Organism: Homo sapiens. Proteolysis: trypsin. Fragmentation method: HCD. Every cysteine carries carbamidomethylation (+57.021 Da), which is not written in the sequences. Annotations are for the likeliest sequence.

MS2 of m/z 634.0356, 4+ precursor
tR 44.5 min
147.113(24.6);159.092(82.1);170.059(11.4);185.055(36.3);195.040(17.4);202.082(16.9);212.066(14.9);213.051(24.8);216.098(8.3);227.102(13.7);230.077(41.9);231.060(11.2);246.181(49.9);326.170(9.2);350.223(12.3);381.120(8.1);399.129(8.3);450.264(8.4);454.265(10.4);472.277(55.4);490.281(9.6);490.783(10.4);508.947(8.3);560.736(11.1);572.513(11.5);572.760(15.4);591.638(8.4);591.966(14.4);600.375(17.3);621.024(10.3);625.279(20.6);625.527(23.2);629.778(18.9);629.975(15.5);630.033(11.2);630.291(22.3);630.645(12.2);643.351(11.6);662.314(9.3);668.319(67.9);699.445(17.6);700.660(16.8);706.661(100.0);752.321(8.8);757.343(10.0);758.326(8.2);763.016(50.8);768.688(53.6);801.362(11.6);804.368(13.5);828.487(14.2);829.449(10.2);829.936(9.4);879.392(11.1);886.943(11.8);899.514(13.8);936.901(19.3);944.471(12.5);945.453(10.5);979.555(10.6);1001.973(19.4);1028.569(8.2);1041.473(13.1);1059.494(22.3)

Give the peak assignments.
147.113 y(1)
159.092 imm W
202.082 a(2)
212.066 b(2)-H2O
213.051 b(2)-NH3
227.102 internal-PE
230.077 b(2)
231.060 internal-DD
246.181 y(2)
326.170 internal-PEV
350.223 y(6)^2
399.129 b(3)-NH3
450.264 y(8)^2
454.265 y(4)-H2O
472.277 y(4)
591.638 y(15)^3
600.375 y(5)
629.778 precursor-NH3^4
629.975 y(16)^3
630.033 precursor-NH3^4 isotope
643.351 y(11)^2
668.319 y(17)^3
699.445 y(6)
706.661 y(18)^3
768.688 y(19)^3
828.487 y(7)
829.449 y(14)^2
886.943 y(15)^2
899.514 y(8)
944.471 y(16)^2
1001.973 y(17)^2
1028.569 y(9)
1059.494 y(18)^2

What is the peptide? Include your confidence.
1. DNWDDDDDEKKEEAEVKPEVK (firm, 99%)